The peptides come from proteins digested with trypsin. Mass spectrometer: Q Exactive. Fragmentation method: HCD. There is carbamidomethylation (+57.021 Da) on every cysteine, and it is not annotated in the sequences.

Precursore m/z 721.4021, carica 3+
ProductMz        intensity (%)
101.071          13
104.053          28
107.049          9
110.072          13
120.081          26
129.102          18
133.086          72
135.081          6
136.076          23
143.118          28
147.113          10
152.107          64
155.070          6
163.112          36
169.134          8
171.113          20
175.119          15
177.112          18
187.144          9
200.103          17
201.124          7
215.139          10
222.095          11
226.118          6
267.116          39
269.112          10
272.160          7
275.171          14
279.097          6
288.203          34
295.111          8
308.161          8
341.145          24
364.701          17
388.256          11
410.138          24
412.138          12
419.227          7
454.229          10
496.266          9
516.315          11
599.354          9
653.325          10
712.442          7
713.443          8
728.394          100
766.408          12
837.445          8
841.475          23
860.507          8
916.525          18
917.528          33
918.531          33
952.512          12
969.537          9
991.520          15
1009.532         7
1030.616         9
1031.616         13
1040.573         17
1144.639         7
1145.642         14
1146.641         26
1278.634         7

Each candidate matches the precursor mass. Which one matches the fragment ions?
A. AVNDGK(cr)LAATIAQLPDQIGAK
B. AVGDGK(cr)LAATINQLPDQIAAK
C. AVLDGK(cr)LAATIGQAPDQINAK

A fits best. Match counts for b and y ions: 15 for A, 3 for B and 2 for C.

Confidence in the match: secure, 99%
Peak labels:
- y1, 147.11
- y3, 275.17
- y4, 388.26
- y5, 516.32
- y7, 728.39
- y7²⁺, 364.70
- y8, 841.48
- y9, 969.54
- y10, 1040.57
- b2, 171.11
- b6, 653.33
- b7, 766.41
- b8, 837.45
- b8²⁺, 419.23
- b10, 1009.53
- y1-H2O, 129.10
- y2-NH3, 201.12
- y9-NH3, 952.51
- b10-H2O, 991.52
- b10-H2O²⁺, 496.27
- a2, 143.12
- internal PDQ, 341.15
- internal QLPD, 454.23
- imm. Q, 101.07